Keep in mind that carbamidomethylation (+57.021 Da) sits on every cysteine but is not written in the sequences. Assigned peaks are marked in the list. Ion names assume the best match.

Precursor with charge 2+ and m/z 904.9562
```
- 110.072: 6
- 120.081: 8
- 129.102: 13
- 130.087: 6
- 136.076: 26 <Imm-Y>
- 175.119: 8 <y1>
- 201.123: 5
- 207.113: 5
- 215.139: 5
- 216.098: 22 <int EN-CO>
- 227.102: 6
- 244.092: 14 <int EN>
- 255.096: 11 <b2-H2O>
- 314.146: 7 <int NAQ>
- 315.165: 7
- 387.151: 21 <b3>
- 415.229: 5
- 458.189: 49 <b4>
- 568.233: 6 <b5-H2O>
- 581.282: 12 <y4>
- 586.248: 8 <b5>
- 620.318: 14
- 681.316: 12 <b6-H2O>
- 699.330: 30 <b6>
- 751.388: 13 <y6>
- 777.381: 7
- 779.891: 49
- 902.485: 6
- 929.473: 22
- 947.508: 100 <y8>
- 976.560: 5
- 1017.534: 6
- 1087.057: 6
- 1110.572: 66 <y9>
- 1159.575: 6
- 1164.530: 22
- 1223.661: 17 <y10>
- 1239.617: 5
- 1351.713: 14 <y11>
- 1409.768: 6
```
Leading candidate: [Acetyl]-TENAQLYPVGIYGWR
Assignment confidence: very high, 99%
PTMs: acetylation on the N-terminus
Chemical formula: C84H121N21O24
Calculated mass: 1807.8893 Da
Explained intensity: 67%
Bonds covered: 8 of 14
Protein's organism: Homo sapiens
Measured neutral mass: 1807.898 Da

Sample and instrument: Species sampled: Homo sapiens. Digest: trypsin. Fragmentation technique: HCD.